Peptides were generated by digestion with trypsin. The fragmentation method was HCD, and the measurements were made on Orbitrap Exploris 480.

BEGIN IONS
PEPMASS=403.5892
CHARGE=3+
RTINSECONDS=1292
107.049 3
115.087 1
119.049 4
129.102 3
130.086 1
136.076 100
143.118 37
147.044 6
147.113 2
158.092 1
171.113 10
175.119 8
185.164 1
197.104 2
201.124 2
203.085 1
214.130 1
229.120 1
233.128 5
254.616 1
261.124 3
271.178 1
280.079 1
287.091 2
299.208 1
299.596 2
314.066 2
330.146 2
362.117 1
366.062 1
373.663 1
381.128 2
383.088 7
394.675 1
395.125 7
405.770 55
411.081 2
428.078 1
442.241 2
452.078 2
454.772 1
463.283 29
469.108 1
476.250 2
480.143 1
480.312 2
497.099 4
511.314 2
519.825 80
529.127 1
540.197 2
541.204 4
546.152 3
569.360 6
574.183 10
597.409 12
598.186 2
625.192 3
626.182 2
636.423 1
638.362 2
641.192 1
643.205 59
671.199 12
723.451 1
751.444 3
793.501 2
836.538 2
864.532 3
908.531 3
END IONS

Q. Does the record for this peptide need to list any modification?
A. Nope.

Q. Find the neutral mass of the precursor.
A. 1207.746 Da. Working: subtract the proton mass 1.00728 from the m/z, then multiply by 3.

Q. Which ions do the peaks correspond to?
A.
y1 +R 175.119
y5 597.409
y5++ 299.208
y7++ +GR 405.770
y8++ +D 463.283
y9++ +L 519.825
y10++ +V 569.360
b2 +AV 171.113
y1-NH3 158.092
y2-NH3 271.178
y7-NH3 793.501
y8-NH3 908.531
y8-NH3++ 454.772
y9-NH3++ 511.314
a2 143.118
internal-LD-CO 201.124
internal-GR 214.130
internal-LD 229.120
internal-LDGR 442.241

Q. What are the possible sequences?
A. AVLDGRPVIIR (confident)

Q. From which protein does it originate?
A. Phosphoesterase, RecJ-like:RNA binding S1:OB-fold nucleic acid binding domain Related protein (MMP1314, Q6LXN5, Methanococcus maripaludis), residues 359 to 369.

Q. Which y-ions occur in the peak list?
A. y1, y5, y7, y8, y9 and y10.

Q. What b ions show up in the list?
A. b2.

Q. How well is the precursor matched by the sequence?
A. The theoretical m/z is 403.5873, which gives an error of +4.7 ppm.